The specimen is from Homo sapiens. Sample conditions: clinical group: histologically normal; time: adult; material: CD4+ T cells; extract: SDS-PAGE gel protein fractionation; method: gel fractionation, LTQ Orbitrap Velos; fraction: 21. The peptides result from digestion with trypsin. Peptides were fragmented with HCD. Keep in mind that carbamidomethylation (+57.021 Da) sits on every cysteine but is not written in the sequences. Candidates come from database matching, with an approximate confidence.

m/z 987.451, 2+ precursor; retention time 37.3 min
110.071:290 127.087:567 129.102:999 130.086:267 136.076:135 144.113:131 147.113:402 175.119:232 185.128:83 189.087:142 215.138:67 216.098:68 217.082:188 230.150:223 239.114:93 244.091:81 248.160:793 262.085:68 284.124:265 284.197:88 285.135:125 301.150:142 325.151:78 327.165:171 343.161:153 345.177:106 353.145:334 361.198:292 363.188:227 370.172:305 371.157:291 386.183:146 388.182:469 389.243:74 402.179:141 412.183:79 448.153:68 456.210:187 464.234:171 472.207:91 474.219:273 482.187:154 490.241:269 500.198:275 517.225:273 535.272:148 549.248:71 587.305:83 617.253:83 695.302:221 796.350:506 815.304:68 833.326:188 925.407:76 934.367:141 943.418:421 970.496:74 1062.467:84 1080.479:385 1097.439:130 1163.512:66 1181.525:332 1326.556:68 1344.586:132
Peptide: (carb)-DTKEIYTHFTCATDTK - 0.80; DTK(carb)EIYTHFTCATDTK - 0.20
The site of the modification is ambiguous.
Annotated peaks (best match):
110.071 290 immonium H
127.087 567 ?
129.102 999 y1-H2O
130.086 267 y1-NH3
136.076 135 immonium Y
144.113 131 ?
147.113 402 y1
175.119 232 ?
185.128 83 ?
189.087 142 internal TD-CO
215.138 67 ?
216.098 68 ?
217.082 188 internal TD
230.150 223 y2-H2O
239.114 93 internal TH
244.091 81 ?
248.160 793 y2
262.085 68 internal TC
284.124 265 ?
284.197 88 ?
285.135 125 internal HF
301.150 142 ?
325.151 78 ?
327.165 171 ?
343.161 153 ?
345.177 106 y3-H2O
353.145 334 ?
361.198 292 ?
363.188 227 y3
370.172 305 b3-H2O
371.157 291 b3-NH3
386.183 146 internal THF
388.182 469 b3
389.243 74 ?
402.179 141 internal YTH
412.183 79 ?
448.153 68 ?
456.210 187 ?
464.234 171 y4
472.207 91 ?
474.219 273 ?
482.187 154 ?
490.241 269 ?
500.198 275 b4-NH3
517.225 273 b4
535.272 148 y5
549.248 71 internal YTHF
587.305 83 ?
617.253 83 ?
695.302 221 y6
796.350 506 y7
815.304 68 ?
833.326 188 ?
925.407 76 y8-H2O
934.367 141 ?
943.418 421 y8
970.496 74 ?
1062.467 84 y9-H2O
1080.479 385 y9
1097.439 130 ?
1163.512 66 y10-H2O
1181.525 332 y10
1326.556 68 ?
1344.586 132 y11